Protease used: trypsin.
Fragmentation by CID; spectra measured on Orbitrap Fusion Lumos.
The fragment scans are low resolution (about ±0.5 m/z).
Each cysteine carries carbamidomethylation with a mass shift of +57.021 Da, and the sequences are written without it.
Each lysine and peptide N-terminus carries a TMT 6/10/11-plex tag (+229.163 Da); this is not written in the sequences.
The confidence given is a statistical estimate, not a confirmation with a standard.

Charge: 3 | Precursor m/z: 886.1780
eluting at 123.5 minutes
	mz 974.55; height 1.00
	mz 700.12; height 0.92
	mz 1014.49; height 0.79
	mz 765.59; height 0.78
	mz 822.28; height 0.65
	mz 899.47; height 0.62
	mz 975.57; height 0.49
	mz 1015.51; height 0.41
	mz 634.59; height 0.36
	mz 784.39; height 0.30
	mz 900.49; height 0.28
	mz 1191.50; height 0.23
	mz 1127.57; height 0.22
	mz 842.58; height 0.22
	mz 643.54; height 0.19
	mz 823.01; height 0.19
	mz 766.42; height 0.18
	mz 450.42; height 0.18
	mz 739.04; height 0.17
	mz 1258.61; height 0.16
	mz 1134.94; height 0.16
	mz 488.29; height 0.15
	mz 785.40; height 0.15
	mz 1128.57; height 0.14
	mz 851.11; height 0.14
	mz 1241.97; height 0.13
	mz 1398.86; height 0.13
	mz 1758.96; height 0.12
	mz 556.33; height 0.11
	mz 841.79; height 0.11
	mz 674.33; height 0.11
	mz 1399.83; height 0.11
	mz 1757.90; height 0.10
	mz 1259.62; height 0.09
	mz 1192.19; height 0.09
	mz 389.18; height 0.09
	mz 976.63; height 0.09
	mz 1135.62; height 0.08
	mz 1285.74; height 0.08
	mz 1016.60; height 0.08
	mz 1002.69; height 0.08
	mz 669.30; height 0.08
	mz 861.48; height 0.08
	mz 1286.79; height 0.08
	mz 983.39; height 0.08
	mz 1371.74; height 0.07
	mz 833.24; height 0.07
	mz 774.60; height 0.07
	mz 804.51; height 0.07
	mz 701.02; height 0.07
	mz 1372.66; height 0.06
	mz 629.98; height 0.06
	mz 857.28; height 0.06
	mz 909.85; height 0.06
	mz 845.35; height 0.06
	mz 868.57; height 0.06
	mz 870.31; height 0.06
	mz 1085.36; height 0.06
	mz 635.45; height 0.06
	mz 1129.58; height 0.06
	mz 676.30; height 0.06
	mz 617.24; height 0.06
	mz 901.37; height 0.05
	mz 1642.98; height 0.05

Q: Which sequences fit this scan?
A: {"LYGIQGIPTLIMLDPQGEVITR": "99%"}

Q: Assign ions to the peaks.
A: 389.18 (y3); 488.29 (y4); 617.24 (y5); 674.33 (y6); 899.47 (y8); 450.42 (y8(2+)); 1014.49 (y9); 1127.57 (y10); 1258.61 (y11); 629.98 (y11(2+)); 1371.74 (y12); 841.79 (y15(2+)); 676.30 (b4); 804.51 (b5); 861.48 (b6); 974.55 (b7); 1285.74 (b10); 643.54 (b10(2+)); 1398.86 (b11); 700.12 (b11(2+)); 765.59 (b12(2+)); 1642.98 (b13); 822.28 (b13(2+)); 1757.90 (b14); 1085.36 (b18(2+)); 1134.94 (b19(2+)); 1191.50 (b20(2+)); 1241.97 (b21(2+)); 784.39 (y7-H2O or y14-H2O(2+)); 900.49 (y8 iso1); 975.57 (b7 iso1); 1015.51 (y9 iso1); 1128.57 (y10 iso1); 1259.62 (y11 iso1); 1286.79 (b10 iso1); 1372.66 (y12 iso1); 1399.83 (b11 iso1); 1758.96 (b14 iso1)